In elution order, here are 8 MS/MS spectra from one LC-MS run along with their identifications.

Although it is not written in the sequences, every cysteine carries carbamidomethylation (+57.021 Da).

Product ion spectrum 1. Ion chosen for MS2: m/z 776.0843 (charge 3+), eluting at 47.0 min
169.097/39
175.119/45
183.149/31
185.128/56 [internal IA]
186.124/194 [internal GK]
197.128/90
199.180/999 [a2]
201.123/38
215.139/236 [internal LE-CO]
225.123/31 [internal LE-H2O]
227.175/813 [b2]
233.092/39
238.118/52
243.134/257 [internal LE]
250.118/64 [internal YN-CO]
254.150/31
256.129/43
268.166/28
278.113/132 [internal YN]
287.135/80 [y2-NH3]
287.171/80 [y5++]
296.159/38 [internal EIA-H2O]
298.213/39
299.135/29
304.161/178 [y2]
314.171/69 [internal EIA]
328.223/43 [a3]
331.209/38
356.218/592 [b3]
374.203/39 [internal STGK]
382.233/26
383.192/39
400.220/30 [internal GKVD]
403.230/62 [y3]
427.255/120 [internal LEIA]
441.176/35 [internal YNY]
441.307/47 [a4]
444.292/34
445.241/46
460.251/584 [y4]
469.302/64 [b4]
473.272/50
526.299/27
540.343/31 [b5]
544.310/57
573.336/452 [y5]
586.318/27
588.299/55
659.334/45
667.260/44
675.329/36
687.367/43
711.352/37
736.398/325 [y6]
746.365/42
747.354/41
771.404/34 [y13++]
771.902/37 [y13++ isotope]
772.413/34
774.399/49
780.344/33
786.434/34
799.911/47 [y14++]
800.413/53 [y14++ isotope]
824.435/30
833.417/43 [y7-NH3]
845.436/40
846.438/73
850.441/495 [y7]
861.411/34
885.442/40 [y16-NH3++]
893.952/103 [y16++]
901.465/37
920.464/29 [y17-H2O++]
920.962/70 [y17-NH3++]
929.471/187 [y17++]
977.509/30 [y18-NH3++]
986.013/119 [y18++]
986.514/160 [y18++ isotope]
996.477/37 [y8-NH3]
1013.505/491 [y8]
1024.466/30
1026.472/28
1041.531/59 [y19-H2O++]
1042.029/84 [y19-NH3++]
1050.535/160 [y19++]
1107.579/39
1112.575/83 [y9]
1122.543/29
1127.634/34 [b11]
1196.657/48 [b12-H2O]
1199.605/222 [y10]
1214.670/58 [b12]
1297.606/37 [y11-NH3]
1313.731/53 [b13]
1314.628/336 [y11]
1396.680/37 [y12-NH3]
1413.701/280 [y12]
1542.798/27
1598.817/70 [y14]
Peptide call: LLEIASTGKVDSVYNYLGVRE
Estimated confidence: near certain, 99%
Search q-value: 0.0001 | Taxon: Acetivibrio thermocellus | Measured neutral mass: 2325.231 Da

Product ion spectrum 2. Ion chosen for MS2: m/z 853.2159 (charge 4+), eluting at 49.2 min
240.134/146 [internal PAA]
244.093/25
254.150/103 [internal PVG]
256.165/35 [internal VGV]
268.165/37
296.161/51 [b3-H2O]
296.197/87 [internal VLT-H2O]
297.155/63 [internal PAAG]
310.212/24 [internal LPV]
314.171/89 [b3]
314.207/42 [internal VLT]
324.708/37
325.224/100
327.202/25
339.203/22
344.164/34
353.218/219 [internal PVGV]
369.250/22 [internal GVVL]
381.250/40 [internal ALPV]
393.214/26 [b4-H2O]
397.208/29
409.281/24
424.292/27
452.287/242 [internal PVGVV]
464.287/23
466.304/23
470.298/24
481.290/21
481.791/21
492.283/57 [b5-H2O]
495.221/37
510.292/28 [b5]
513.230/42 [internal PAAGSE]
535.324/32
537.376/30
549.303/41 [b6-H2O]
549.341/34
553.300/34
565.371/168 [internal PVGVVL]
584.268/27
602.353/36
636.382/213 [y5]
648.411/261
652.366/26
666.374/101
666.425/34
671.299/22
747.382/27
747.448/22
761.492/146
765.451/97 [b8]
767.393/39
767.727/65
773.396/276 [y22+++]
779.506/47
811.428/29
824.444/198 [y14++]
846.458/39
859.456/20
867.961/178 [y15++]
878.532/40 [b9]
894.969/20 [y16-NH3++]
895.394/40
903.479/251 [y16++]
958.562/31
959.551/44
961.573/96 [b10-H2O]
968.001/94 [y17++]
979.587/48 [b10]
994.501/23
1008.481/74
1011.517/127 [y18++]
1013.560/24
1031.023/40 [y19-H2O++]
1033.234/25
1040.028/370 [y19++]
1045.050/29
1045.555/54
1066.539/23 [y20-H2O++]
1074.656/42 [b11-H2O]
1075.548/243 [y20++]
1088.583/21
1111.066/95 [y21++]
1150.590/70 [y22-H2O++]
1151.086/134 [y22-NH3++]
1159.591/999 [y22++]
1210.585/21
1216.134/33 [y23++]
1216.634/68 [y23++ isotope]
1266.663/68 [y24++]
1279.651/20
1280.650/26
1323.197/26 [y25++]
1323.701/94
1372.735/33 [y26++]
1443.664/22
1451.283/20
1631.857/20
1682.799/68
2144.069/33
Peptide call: EALPVGVVLTIPAAGSEASPNSVITREDGLYKR
Estimated confidence: near certain, 99%
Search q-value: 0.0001 | Taxon: Acetivibrio thermocellus | Measured neutral mass: 3408.834 Da

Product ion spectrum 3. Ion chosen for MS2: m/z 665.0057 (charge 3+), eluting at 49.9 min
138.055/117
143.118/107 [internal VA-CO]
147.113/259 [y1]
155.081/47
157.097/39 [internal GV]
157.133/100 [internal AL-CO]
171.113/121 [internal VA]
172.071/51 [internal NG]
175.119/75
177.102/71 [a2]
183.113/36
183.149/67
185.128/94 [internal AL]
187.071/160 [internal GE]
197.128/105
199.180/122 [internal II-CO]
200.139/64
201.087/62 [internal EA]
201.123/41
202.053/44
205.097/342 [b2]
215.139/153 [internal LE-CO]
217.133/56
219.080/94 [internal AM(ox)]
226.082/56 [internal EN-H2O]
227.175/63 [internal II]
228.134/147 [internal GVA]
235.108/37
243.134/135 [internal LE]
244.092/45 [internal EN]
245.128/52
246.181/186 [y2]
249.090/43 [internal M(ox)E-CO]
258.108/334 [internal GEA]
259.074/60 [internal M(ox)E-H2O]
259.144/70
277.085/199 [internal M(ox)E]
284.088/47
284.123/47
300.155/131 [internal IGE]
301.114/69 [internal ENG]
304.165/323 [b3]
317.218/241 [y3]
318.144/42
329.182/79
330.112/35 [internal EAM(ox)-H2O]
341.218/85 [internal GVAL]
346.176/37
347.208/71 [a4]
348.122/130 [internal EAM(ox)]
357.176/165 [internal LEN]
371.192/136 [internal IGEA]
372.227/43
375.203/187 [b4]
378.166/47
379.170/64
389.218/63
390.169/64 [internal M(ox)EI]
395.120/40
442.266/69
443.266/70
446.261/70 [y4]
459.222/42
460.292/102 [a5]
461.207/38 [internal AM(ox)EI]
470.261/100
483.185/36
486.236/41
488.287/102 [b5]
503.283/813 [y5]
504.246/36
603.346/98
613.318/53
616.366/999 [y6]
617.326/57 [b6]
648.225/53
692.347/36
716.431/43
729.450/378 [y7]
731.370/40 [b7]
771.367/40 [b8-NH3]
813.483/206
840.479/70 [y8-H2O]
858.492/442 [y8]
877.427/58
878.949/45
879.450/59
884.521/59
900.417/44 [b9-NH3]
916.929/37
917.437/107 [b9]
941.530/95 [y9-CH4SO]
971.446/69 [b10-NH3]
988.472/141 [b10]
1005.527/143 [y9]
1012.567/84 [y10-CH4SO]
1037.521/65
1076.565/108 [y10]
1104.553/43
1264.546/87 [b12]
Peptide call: FGVALENGEAM(ox)EIIGEAVK
Estimated confidence: near certain, 99%
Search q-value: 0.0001 | Taxon: Acetivibrio thermocellus | Measured neutral mass: 1991.995 Da

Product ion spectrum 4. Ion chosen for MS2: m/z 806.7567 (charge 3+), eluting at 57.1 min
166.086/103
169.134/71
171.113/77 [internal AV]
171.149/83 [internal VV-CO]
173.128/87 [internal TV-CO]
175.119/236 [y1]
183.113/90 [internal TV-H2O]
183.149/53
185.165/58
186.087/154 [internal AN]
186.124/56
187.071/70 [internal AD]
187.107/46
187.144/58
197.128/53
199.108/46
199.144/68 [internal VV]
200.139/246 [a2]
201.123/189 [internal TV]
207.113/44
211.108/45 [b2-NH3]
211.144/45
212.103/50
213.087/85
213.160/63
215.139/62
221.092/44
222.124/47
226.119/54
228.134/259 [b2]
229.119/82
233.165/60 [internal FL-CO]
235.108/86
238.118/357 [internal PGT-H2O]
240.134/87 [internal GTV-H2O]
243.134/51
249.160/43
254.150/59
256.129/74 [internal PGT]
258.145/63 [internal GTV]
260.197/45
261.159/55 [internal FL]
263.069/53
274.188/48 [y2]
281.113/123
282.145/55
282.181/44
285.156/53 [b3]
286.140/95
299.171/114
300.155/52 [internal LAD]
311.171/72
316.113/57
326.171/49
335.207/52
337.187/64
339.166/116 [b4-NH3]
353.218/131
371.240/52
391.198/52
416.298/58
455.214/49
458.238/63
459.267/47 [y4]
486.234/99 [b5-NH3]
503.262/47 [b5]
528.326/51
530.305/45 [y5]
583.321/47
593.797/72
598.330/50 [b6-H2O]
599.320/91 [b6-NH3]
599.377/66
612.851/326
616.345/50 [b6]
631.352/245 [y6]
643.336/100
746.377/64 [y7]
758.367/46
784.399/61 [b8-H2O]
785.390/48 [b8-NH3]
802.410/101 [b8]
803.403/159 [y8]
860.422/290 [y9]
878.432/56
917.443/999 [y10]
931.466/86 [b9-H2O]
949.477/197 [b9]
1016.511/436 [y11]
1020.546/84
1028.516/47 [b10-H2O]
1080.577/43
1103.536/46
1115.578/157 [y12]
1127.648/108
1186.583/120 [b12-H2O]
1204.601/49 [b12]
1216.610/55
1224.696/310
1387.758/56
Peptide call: QVGAFLADFPGTVVVGGGDTANAVR
Estimated confidence: near certain, 99%
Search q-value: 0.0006 | Taxon: Coprothermobacter proteolyticus | Measured neutral mass: 2417.248 Da

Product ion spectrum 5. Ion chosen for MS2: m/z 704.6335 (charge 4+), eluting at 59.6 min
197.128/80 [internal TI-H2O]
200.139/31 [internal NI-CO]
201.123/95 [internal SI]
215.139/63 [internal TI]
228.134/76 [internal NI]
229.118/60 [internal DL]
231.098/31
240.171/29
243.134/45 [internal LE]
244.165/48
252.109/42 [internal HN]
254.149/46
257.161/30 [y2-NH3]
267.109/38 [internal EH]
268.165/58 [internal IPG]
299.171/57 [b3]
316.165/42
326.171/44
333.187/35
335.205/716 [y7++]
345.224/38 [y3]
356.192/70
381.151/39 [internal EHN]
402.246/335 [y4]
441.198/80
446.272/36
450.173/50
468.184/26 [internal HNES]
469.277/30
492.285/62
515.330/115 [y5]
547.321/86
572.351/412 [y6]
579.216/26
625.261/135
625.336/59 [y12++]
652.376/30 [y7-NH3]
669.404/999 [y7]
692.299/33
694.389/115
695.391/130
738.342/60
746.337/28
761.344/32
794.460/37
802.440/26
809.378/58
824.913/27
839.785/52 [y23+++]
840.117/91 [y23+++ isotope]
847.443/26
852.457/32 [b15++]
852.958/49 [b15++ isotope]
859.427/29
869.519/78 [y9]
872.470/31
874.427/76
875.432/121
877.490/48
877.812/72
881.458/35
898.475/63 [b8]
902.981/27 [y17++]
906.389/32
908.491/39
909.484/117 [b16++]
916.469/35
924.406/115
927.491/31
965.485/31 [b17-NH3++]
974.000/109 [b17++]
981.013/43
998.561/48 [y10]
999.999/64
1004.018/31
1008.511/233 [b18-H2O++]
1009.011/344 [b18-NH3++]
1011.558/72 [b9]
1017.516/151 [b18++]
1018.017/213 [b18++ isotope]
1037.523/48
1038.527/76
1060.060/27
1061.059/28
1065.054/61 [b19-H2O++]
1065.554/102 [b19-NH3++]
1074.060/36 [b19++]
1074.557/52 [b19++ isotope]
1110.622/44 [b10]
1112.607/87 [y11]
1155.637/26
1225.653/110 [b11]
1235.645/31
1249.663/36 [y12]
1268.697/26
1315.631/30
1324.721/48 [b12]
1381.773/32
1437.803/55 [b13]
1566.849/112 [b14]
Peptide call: ANINTIRDLVDVLEHNESIPGIGAVR
Estimated confidence: near certain, 99%
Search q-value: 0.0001 | Taxon: Coprothermobacter proteolyticus | Measured neutral mass: 2814.505 Da

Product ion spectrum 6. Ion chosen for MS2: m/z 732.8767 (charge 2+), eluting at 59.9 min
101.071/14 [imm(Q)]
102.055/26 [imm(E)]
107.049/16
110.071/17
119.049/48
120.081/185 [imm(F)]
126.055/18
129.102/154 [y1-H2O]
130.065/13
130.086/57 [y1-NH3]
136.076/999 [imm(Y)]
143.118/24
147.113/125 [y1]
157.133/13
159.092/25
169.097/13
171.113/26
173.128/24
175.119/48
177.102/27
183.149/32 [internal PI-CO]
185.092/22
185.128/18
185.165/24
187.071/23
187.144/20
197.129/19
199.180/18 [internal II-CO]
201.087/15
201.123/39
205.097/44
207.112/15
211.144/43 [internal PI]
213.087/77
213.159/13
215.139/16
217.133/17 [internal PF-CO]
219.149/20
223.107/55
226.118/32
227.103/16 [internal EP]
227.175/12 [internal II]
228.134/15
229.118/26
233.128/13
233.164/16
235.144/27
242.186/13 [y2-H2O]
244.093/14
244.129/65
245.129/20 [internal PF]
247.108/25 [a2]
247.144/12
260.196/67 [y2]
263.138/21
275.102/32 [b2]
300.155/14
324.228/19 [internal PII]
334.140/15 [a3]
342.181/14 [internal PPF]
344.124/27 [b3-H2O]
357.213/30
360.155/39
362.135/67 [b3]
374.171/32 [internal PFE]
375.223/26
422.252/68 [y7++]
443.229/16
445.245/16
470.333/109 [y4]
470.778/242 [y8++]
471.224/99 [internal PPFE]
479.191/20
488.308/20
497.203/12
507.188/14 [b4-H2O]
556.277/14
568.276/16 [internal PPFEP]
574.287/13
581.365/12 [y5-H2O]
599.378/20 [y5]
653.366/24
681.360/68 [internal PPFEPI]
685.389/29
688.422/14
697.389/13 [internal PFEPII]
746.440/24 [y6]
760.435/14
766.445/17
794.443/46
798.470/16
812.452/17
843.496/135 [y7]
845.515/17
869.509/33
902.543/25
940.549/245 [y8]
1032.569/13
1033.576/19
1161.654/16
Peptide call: (pyro)-QYSYPPFEPIIK
Estimated confidence: near certain, 99%
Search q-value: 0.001 | Taxon: Acetivibrio thermocellus | Measured neutral mass: 1463.739 Da

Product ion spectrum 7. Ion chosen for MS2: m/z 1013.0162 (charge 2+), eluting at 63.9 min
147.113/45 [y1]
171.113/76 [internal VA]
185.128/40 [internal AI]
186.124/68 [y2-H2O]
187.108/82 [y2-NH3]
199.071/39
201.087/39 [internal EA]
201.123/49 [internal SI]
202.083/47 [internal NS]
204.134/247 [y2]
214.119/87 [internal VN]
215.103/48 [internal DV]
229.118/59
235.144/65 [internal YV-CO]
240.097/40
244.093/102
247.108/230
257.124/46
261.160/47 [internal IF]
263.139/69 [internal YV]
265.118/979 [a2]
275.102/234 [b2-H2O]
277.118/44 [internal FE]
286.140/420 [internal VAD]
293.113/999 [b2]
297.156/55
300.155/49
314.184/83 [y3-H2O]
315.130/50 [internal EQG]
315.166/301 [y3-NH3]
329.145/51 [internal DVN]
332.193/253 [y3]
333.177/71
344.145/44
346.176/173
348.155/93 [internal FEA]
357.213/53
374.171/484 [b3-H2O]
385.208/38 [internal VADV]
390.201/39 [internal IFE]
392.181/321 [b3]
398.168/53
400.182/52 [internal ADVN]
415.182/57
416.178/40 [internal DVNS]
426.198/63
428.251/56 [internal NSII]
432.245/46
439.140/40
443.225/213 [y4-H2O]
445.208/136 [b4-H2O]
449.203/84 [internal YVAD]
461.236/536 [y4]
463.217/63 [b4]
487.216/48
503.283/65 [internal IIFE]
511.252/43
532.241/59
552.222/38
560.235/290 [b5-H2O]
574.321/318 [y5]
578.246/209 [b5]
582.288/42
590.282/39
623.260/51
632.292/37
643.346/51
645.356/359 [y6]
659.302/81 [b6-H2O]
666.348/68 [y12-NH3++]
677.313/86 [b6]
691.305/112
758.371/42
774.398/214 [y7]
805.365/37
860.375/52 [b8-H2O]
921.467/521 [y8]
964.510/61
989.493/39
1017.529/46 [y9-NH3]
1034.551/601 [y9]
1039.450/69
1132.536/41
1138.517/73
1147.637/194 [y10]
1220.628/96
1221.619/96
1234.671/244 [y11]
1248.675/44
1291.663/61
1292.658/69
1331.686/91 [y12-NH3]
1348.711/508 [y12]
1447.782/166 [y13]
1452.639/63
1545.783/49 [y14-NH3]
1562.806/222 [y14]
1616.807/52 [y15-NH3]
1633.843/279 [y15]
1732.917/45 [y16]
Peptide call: EYVADVNSIIFEAIEQGK
Estimated confidence: near certain, 99%
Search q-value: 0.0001 | Taxon: Acetivibrio thermocellus | Measured neutral mass: 2024.018 Da

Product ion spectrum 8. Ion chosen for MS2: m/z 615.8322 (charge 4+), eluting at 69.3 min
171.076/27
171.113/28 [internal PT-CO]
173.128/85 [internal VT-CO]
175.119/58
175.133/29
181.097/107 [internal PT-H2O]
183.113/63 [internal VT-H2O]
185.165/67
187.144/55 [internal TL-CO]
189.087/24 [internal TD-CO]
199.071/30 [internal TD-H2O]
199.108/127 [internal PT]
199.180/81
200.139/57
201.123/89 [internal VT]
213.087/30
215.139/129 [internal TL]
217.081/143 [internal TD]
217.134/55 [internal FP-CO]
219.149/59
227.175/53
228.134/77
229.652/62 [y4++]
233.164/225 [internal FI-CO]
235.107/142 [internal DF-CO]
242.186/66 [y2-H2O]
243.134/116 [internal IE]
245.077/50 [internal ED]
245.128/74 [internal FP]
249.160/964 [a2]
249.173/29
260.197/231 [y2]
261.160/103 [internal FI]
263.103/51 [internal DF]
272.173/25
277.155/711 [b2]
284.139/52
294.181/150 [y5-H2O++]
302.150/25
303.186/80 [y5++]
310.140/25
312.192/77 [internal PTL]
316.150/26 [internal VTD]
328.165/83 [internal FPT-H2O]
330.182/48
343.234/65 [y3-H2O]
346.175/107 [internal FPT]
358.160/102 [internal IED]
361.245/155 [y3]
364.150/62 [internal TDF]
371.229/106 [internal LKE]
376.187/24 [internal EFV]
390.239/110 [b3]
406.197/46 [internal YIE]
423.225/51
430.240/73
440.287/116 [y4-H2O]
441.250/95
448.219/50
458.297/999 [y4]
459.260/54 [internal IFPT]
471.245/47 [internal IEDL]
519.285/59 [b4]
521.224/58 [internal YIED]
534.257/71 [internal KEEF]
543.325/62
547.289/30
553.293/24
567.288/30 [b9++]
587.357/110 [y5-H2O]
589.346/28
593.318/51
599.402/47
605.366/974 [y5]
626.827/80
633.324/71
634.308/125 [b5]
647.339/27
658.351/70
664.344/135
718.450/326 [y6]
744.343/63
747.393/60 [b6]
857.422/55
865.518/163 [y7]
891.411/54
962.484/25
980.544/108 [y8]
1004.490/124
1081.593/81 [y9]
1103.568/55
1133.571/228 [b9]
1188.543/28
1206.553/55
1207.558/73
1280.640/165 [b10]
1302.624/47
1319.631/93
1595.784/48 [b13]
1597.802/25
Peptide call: IYIEDLKEEFVTDFIFPTLK
Estimated confidence: near certain, 99%
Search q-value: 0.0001 | Taxon: Acetivibrio thermocellus | Measured neutral mass: 2459.300 Da

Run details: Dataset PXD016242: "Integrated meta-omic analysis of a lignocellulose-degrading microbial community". Peptides were generated by digestion with trypsin. How were the spectra acquired? On Q Exactive, using HCD.